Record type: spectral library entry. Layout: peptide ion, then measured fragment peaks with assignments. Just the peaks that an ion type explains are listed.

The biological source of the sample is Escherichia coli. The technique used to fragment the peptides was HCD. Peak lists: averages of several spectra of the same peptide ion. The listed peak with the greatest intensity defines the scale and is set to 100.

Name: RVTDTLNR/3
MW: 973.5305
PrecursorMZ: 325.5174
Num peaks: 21
72.081 18 immonium V
74.061 100 immonium T
86.097 57 immonium L/I
88.040 19 immonium D
112.087 12 immonium R-NH3
120.081 4 b2-NH3(2+)
157.109 5 y1-H2O
158.092 6 y1-NH3
170.111 4 b3-H2O(2+)
175.119 48 y1
228.182 7 a2
256.177 13 b2
272.136 17 y2-NH3
289.162 48 y2
339.215 7 b3-H2O
357.224 10 b3
402.246 23 y3
472.252 33 b4
503.295 12 y4
555.290 6 b5-H2O
573.300 9 b5
Probability: 99%

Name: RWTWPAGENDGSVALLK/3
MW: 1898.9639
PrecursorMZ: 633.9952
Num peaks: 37
141.103 14 internal PA-CO
147.113 24 y1
159.077 9 internal GE-CO
159.092 31 immonium W
169.098 16 internal PA
187.072 14 internal GE
226.119 35 internal PAG
230.077 7 internal ND
244.130 16 internal GSV
258.145 6 internal SVA
260.197 21 y2
315.661 14 b4(2+)
343.189 6 b2
373.281 12 y3
428.213 7 b7(2+)
444.237 23 b3
444.318 20 y4
543.388 10 y5
584.229 8 internal PAGEND
602.321 29 a4
612.306 6 b4-H2O
630.316 100 b4
630.417 7 y6
635.838 7 y13(2+)
687.442 34 y7
770.412 20 a6
798.406 36 b6
802.469 19 y8
827.436 6 a7
855.427 27 b7
899.488 7 y9-NH3
916.512 24 y9
956.474 9 a8
984.470 19 b8
1085.551 11 y11-NH3
1102.575 19 y11
1173.613 7 y12
Probability: 99%

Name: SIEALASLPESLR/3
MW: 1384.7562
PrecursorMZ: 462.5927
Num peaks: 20
158.093 5 y1-NH3
173.130 61 a2
175.120 19 y1
199.109 9 internal PE-CO
201.088 11 internal EA
201.125 20 b2
227.104 8 internal PE
301.171 12 y5(2+)
330.169 8 b3
375.238 28 y3
383.195 12 b4-H2O
401.206 14 b4
496.278 7 b5-H2O
504.281 27 y4
567.315 6 b6-H2O
583.319 7 y5-H2O
584.309 7 y5-NH3
601.335 100 y5
801.452 8 y7
872.493 8 y8
Probability: 99%

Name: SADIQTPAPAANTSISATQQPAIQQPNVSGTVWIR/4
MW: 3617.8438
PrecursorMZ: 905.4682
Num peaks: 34
270.145 3 internal TPA
274.103 36 b3
282.181 9 internal PAI
288.203 5 y2
297.156 3 internal QPA
357.177 3 internal DIQ
359.193 14 a4
370.209 3 internal IQQ
387.187 16 b4
474.282 11 y3
497.235 3 b5-H2O
515.246 12 b5
522.269 5 internal PAPAAN
564.812 11 y10(2+)
573.351 3 y4
588.298 3 a6
598.283 12 b6-H2O
616.293 27 b6
731.420 15 y6
766.373 5 b8-H2O
784.383 9 b8
818.452 40 y7
833.458 12 y15(2+)
917.521 11 y8
1023.507 4 b11
1031.563 8 y9
1128.615 100 y10
1239.645 5 y11-NH3
1256.675 18 y11
1307.622 4 b14-H2O
1367.706 6 y12-NH3
1384.734 17 y12
1497.817 5 y13
1665.909 15 y15
Probability: 99%

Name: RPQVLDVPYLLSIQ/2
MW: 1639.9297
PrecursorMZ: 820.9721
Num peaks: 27
130.050 35 y1-NH3
136.076 13 immonium Y
147.077 100 y1
169.134 10 internal VP-CO
197.128 9 internal VP
226.119 7 internal PQ
233.129 16 internal PY-CO
243.134 13 y2-NH3
260.161 35 y2
261.123 20 internal PY
347.194 7 y3
374.208 17 internal PYL
404.737 16 b7(2+)
453.264 63 b8(2+)
460.275 6 y4
534.795 21 b9(2+)
591.339 22 b10(2+)
709.400 51 b6
808.469 88 b7
1040.587 8 a9
1068.584 95 b9
1153.679 12 a10
1181.669 40 b10
1266.759 14 a11
1294.758 20 b11
1363.775 34 b12-H2O
1381.789 15 b12
Probability: 99%